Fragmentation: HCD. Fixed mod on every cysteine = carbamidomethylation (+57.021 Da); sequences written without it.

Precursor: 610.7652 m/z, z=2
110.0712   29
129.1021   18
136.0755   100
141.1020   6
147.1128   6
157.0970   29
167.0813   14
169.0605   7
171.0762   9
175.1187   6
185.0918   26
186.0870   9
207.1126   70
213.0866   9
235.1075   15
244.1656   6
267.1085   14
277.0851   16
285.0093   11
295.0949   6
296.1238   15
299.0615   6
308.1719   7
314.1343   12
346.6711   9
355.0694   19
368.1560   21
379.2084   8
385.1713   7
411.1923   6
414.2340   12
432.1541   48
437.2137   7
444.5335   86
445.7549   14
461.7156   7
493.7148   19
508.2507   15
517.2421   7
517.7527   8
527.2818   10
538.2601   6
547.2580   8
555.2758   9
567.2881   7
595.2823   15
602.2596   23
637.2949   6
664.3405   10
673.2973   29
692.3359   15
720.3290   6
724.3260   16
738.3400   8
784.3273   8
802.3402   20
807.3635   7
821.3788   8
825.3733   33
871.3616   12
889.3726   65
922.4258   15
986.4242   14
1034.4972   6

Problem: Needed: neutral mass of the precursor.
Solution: The m/z less the proton mass (1.00728), all multiplied by 2, is 1219.516 Da.

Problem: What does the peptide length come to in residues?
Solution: The peptide has 11 residues.

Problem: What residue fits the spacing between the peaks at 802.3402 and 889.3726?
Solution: Taking the difference yields 87.0324, in agreement with serine (S), residue mass 87.0320.

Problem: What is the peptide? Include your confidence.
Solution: YAPSEAGLHEM[+15.9949]
Match confidence: 99%
Could also be: none in contention

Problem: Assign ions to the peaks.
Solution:
295.0949 y2
432.1541 y3
602.2596 y5
673.2973 y6
802.3402 y7
889.3726 y8
986.4242 y9
493.7148 y9(2+)
235.1075 b2
277.0851 y2-H2O
368.1560 y3-CH4SO
538.2601 y5-CH4SO
738.3400 y7-CH4SO
784.3273 y7-H2O
825.3733 y8-CH4SO
871.3616 y8-H2O
922.4258 y9-CH4SO
461.7156 y9-CH4SO(2+)
207.1126 a2
157.0970 PS-CO internal
167.0813 PS-H2O internal
185.0918 PS internal
267.1085 HE internal
296.1238 PSE-H2O internal
308.1719 GLH internal
314.1343 PSE internal
379.2084 AGLH internal
385.1713 APSE internal
437.2137 GLHE internal
555.2758 PSEAGL internal
110.0712 Imm-H
136.0755 Imm-Y

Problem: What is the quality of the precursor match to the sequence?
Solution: The calculated value is m/z 610.7662, and the resulting error is -1.7 ppm.